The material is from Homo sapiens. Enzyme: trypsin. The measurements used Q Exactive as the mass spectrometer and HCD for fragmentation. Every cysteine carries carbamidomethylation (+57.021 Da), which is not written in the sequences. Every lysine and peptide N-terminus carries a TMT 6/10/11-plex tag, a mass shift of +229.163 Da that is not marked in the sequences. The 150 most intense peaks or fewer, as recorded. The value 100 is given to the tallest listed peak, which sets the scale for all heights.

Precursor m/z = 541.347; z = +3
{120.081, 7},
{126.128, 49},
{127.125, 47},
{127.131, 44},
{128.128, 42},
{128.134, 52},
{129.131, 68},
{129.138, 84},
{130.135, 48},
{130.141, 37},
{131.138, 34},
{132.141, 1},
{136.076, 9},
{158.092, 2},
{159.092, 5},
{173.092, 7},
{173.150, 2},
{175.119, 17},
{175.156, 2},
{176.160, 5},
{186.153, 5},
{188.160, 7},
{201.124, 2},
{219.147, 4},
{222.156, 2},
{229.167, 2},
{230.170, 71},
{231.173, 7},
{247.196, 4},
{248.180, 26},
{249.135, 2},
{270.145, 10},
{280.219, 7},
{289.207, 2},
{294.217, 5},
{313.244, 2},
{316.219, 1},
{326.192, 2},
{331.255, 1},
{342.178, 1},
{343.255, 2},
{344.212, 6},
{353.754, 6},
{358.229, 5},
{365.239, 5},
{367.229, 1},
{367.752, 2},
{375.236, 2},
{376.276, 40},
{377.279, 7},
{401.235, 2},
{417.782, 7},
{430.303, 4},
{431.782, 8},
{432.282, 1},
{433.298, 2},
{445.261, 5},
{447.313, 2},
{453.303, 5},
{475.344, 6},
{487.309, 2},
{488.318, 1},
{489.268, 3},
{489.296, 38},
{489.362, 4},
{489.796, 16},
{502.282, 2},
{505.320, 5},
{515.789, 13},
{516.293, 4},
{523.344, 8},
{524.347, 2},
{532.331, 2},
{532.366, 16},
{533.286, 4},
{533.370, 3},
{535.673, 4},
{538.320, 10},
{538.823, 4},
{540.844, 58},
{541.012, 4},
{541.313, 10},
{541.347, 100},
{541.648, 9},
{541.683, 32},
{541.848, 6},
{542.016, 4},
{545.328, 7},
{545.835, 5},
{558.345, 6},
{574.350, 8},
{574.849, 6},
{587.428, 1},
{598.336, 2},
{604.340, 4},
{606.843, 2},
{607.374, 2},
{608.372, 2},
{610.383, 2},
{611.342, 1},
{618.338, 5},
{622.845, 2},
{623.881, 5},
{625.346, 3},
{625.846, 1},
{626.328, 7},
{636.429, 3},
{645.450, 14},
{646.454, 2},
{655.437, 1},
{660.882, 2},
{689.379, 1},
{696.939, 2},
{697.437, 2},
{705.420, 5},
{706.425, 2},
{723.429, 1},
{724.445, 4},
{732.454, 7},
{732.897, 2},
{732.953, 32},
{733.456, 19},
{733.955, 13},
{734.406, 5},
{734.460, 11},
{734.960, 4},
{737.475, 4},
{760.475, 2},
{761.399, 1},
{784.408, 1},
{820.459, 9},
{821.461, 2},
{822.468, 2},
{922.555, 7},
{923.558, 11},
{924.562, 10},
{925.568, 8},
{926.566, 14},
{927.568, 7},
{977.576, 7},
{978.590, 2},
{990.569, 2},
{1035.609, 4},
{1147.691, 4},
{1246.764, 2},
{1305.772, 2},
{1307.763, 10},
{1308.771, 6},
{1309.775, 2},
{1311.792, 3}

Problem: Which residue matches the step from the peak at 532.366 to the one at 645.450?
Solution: The two peaks differ by 113.084; this matches leucine or isoleucine (L/I), residue mass 113.084.

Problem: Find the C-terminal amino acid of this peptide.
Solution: Lysine, written K.

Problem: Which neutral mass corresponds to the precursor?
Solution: The calculation (m/z − 1.00728) × 3 returns 1621.019 Da.

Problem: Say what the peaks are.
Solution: 541.35 [precursor^3+], 129.14 [reporter], 230.17 [cleaved tag], 129.13 [reporter], 128.13 [reporter], 126.13 [reporter], 130.14 [reporter], 127.13 [reporter], 127.13 [reporter], 128.13 [reporter], 376.28 [y1], 489.30 [b4^2+], 130.14 [reporter], 131.14 [reporter], 541.68 [precursor^3+ M+1], 532.37 [y3], 489.80 [b4^2+ M+1], 645.45 [y4], 431.78 [b3^2+], 574.35 [b6^2+], 120.08 [F immonium], 377.28 [y1 M+1], 231.17 [cleaved tag M+1], 977.58 [b4], 574.85 [b6^2+ M+1], 475.34 [y2], 294.22 [b1^2+], 623.88 [b7^2+], 535.67 [precursor-NH3^3+], 542.02 [precursor^3+ M+2], 1035.61 [y7], 1147.69 [b6], 533.37 [y3 M+1], 760.48 [y5], 367.75 [b2^2+], 646.45 [y4 M+1], 1246.76 [b7], 132.14 [reporter M+1], 432.28 [b3^2+ M+1], 587.43 [b1]

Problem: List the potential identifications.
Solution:
* KFQDLGVK: 0.99

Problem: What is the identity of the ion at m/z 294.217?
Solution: m/z 294.217 is assigned as b1^2+, that is, the first residue (K), charge 2+.

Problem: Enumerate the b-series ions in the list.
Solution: b1, b2, b3, b4, b6 and b7.

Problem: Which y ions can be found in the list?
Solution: y1, y2, y3, y4, y5 and y7.

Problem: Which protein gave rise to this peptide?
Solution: Septin-9 (SEPTIN9, Q9UHD8), residues 62 to 69.